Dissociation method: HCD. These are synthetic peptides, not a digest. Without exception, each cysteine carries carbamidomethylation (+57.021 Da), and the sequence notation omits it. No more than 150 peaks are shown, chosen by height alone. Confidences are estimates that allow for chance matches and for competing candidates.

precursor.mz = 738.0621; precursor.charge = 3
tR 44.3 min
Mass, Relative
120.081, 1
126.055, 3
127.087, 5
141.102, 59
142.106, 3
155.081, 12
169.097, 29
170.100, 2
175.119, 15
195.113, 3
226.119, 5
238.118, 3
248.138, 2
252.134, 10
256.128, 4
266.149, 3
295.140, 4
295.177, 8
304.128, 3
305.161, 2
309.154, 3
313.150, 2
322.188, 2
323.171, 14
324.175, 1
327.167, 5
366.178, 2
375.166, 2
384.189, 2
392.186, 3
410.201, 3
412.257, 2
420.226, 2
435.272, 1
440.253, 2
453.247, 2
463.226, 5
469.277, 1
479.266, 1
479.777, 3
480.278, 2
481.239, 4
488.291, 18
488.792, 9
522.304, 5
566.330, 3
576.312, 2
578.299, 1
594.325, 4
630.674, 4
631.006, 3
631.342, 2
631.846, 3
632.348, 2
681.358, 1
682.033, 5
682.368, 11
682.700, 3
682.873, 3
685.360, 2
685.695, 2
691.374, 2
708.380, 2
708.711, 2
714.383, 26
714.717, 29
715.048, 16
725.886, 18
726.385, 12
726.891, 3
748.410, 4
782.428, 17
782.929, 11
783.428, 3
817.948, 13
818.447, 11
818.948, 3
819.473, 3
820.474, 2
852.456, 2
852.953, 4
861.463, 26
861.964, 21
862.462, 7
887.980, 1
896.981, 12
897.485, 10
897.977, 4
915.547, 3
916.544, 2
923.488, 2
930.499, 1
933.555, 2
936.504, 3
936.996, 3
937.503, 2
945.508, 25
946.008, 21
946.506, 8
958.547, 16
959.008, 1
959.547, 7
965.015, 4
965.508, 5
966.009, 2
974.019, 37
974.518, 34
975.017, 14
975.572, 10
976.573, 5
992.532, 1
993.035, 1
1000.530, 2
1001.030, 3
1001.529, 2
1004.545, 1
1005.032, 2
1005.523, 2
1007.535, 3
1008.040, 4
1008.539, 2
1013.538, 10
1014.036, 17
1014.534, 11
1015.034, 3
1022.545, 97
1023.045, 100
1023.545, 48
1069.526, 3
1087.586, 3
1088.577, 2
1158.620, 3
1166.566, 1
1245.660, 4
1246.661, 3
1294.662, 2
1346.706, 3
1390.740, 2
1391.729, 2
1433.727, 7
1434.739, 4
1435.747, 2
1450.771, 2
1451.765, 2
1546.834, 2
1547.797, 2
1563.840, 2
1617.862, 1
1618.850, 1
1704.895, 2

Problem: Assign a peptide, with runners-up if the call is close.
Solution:
- APPGPASALSTSAEPLSRSIFR, probability 99%

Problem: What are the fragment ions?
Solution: 175.12 is y1 +R, 322.19 is y2 +F, 435.27 is y3 +I, 522.30 is y4 +S, 975.57 is y8, 488.29 is y8^2+, 631.85 is y11^2+ +SAE, 682.37 is y12^2+ +T, 1450.77 is y13 +S, 725.89 is y13^2+, 1563.84 is y14 +L, 782.43 is y14^2+, 817.95 is y15^2+ +A, 861.46 is y16^2+ +S, 896.98 is y17^2+ +A, 945.51 is y18^2+ +P, 974.02 is y19^2+ +G, 1022.55 is y20^2+ +P, 682.03 is y20^3+, 714.38 is y21^3+ +P, 169.10 is b2 +AP, 266.15 is b3 +P, 323.17 is b4 +G, 420.23 is b5 +P, 748.41 is y6-NH3, 958.55 is y8-NH3, 479.78 is y8-NH3^2+, 1087.59 is y9-NH3, 1158.62 is y10-NH3, 1245.66 is y11-NH3, 1346.71 is y12-NH3, 1433.73 is y13-NH3, 1546.83 is y14-NH3, 1617.86 is y15-NH3, 1704.90 is y16-NH3, 852.46 is y16-H2O^2+, 852.95 is y16-NH3^2+, 887.98 is y17-H2O^2+, 936.50 is y18-H2O^2+, 965.02 is y19-H2O^2+, 965.51 is y19-NH3^2+, 1013.54 is y20-H2O^2+, 1014.04 is y20-NH3^2+, 248.14 is b3-H2O, 305.16 is b4-H2O, 141.10 is a2, 295.18 is a4, 127.09 is PG-CO internal, 155.08 is PG internal, 195.11 is PP internal, 226.12 is GPA internal, 238.12 is PAS-H2O internal, 252.13 is PPG internal, 256.13 is PAS internal, 313.15 is GPAS internal, 327.17 is PASA internal, 410.20 is PGPAS internal, 440.25 is PASAL internal, 481.24 is PGPASA internal, 120.08 is imm(F), 142.11 is a2 isotope, 170.10 is b2 isotope, 324.18 is b4 isotope, 480.28 is y8-NH3^2+ isotope, 488.79 is y8^2+ isotope, 632.35 is y11^2+ isotope, 682.87 is y12^2+ isotope, 714.72 is y21^3+ isotope, 715.05 is y21^3+ 2nd isotope, 726.39 is y13^2+ isotope, 726.89 is y13^2+ 2nd isotope, 782.93 is y14^2+ isotope, 783.43 is y14^2+ 2nd isotope, 818.45 is y15^2+ isotope, 818.95 is y15^2+ 2nd isotope, 861.96 is y16^2+ isotope, 862.46 is y16^2+ 2nd isotope, 897.49 is y17^2+ isotope, 946.01 is y18^2+ isotope, 946.51 is y18^2+ 2nd isotope, 959.55 is y8-NH3 isotope, 966.01 is y19-NH3^2+ isotope, 974.52 is y19^2+ isotope, 975.02 is y19^2+ 2nd isotope, 976.57 is y8 isotope, 1014.53 is y20-NH3^2+ isotope, 1015.03 is y20-NH3^2+ 2nd isotope, 1023.05 is y20^2+ isotope, 1023.55 is y20^2+ 2nd isotope, 1246.66 is y11-NH3 isotope, 1434.74 is y13-NH3 isotope, 1435.75 is y13-NH3 2nd isotope, 1451.77 is y13 isotope